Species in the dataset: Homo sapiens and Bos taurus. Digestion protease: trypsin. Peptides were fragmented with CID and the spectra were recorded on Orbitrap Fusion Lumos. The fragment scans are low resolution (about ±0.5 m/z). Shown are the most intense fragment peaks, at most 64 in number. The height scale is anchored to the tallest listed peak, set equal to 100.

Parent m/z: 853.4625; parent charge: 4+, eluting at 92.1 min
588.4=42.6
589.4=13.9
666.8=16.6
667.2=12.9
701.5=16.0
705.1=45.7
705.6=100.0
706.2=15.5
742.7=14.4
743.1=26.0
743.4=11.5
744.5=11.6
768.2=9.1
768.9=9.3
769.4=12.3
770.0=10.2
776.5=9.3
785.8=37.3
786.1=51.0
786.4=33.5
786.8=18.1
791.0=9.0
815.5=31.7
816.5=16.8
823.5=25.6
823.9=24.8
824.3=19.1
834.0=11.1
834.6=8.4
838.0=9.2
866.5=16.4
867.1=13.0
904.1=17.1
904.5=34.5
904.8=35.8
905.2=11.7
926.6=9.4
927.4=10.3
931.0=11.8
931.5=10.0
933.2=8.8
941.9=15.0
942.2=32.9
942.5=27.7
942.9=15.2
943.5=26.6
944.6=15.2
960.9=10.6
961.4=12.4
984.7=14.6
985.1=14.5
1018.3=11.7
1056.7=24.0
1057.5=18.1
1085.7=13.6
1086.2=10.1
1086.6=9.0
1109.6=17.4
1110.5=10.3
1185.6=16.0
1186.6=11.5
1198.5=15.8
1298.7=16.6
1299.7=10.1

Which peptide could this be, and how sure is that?
[+229.1629]-GLENTLHDAK[+229.1629]HWHDIELQNLGAVVSR
Estimated probability: 0.99
Alternatives: none

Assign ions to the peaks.
m/z 588.4: y6
m/z 589.4: y6 isotope
m/z 701.5: y7
m/z 705.1: b14+++
m/z 744.5: b5
m/z 769.4: b10++
m/z 786.1: b16+++
m/z 815.5: y8
m/z 816.5: y8 isotope
m/z 838.0: b11++
m/z 904.5: b19+++
m/z 931.0: b12++
m/z 942.2: b20+++
m/z 943.5: y9
m/z 944.6: y9 isotope
m/z 1056.7: y10
m/z 1057.5: y10 isotope
m/z 1109.6: b8
m/z 1110.5: b8 isotope
m/z 1185.6: y11
m/z 1186.6: y11 isotope
m/z 1298.7: y12 or b18++

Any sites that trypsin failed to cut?
After K10; 1 in total.

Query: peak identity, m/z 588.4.
At m/z 588.4: y6, corresponding to the last 6 residues (GAVVSR), charge 1+.

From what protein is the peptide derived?
Phakinin (BFSP2, Q28177, Bos taurus), residues 344 to 369.